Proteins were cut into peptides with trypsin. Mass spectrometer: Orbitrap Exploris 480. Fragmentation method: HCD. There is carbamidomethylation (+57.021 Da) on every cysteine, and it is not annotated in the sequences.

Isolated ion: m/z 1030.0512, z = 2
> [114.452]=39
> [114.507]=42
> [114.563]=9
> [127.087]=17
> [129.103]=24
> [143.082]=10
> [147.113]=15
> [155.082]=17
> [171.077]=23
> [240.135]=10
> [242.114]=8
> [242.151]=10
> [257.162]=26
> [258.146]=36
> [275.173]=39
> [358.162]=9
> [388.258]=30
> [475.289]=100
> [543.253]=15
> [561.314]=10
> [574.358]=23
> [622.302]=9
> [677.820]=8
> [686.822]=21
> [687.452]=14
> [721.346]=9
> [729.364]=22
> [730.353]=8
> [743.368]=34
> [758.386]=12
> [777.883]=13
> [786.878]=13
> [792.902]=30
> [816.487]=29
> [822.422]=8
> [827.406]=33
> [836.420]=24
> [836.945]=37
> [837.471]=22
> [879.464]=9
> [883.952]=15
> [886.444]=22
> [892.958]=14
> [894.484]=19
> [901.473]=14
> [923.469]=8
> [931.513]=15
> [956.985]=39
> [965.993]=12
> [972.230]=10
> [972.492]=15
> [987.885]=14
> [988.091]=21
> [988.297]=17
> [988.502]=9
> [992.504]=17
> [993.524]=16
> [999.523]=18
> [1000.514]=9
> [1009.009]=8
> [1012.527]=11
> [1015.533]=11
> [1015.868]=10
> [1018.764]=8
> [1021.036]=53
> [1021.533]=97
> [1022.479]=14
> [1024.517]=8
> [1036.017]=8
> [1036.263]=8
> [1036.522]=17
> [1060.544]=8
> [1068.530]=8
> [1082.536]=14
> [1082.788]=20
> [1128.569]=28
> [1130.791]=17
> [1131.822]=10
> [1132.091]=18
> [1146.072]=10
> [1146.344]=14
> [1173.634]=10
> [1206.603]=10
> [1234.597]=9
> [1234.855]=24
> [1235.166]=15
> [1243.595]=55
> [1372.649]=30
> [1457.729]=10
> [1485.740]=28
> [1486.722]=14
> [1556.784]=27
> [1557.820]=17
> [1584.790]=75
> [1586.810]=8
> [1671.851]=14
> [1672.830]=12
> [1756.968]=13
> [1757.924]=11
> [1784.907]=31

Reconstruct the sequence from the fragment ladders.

The neutral mass of the precursor (m/z 1030.0512, 2+) is 2058.088 Da.

For the y series, read from the C-terminus and start from water plus a proton (19.018):
y1 147.113: +128.095 = K
y2 275.173: +128.060 = Q
y3 388.258: +113.085 = L/I
y4 475.289: +87.031 = S
y5 574.358: +99.069 = V
y6 687.452: +113.094 = L/I
y7 816.487: +129.035 = E
y8 931.513: +115.026 = D
y9 1060.544: +129.031 = E
y10 1173.634: +113.090 = L/I
Last y -> MH+ (whole peptide): 885.46 = a stretch that the mass alone does not identify

b series read N-terminus first; origin at a proton (1.007):
b2 143.082: +142.075 = tentatively A + A
b(n) 543.253: +400.171 = a stretch that the mass alone does not identify
b(n) 758.386: +215.133 = a gap that fits K + S (order open)
b(n) 886.444: +128.058 = Q
b(n) 999.523: +113.079 = L/I
b(n) 1128.569: +129.046 = E
b(n) 1243.595: +115.026 = D
b(n) 1372.649: +129.054 = E
b(n) 1485.740: +113.091 = L/I
b(n) 1584.790: +99.050 = V
b(n) 1784.907: +200.117 = a gap that fits L/I + S, or T + V (order open)
What remains between the final b ion and the whole peptide (MH+, less water)? 256.18 = tentatively K + K

Result: [142.075 Da][400.171 Da][215.133 Da]QLEDELVSLQK, incomplete where a mass is shown. L is written for L/I.

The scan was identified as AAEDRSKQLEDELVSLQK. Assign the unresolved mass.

AA weighs 142.074, for the gap of 142.075.
EDR weighs 400.171, for the gap of 400.171.
SK weighs 215.127, for the gap of 215.133.
Calculated mass 2058.059 Da; observed 2058.088 Da.

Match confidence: 90%
Annotation:
147.11,y1
275.17,y2
388.26,y3
475.29,y4
574.36,y5
687.45,y6
816.49,y7
931.51,y8
1060.54,y9
1173.63,y10
894.48,y15^2
143.08,b2
543.25,b5
758.39,b7
886.44,b8
999.52,b9
1128.57,b10
1243.60,b11
622.30,b11^2
1372.65,b12
686.82,b12^2
1485.74,b13
743.37,b13^2
1584.79,b14
792.90,b14^2
836.42,b15^2
1784.91,b16
892.96,b16^2
956.99,b17^2
129.10,y1-18
257.16,y2-18
258.15,y2-17
677.82,b12-18^2
827.41,b15-18^2
883.95,b16-18^2
1457.73,a13
1021.04,precursor-18^2
1021.53,precursor-17^2
242.15,int(QL)
358.16,int(LED)